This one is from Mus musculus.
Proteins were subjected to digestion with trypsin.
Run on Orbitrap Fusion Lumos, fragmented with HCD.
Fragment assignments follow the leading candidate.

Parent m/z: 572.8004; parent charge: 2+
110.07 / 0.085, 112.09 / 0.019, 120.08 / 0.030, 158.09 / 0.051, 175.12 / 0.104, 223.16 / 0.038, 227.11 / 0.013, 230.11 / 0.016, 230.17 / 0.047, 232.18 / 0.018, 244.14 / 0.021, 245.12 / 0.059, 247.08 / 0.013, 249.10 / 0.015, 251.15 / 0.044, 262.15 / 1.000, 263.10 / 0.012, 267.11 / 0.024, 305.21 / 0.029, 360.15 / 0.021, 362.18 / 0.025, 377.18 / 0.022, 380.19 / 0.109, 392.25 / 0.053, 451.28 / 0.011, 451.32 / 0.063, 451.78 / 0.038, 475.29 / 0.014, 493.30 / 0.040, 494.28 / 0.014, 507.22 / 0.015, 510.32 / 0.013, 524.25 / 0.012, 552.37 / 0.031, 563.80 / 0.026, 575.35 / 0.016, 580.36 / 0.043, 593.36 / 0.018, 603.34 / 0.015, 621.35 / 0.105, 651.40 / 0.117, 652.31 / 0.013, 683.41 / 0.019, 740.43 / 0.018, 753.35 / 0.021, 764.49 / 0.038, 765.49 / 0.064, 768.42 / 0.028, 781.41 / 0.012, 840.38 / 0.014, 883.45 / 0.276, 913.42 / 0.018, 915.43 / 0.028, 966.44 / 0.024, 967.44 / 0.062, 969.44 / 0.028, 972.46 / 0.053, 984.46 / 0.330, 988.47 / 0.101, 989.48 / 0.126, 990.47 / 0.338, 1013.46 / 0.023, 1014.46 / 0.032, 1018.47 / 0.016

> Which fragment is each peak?
175.12	y1
262.15	y2
377.18	y3
524.25	y4
753.35	y6
392.25	b1
493.30	b2
621.35	b3
768.42	b4
883.45	b5
158.09	y1-17
244.14	y2-18
245.12	y2-17
360.15	y3-17
507.22	y4-17
475.29	b2-18
603.34	b3-18
593.36	a3
740.43	a4
563.80	precursor-18^2
230.11	int TQ
263.10	int FD
112.09	imm. R-17
120.08	imm. F
305.21	tag ion

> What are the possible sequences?
[+304.2071]-STQFDSR
Confidence: firm, 99%

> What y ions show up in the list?
y1, y2, y3, y4 and y6.

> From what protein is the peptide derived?
Titin (Ttn, A2ASS6), residues 3497 to 3503.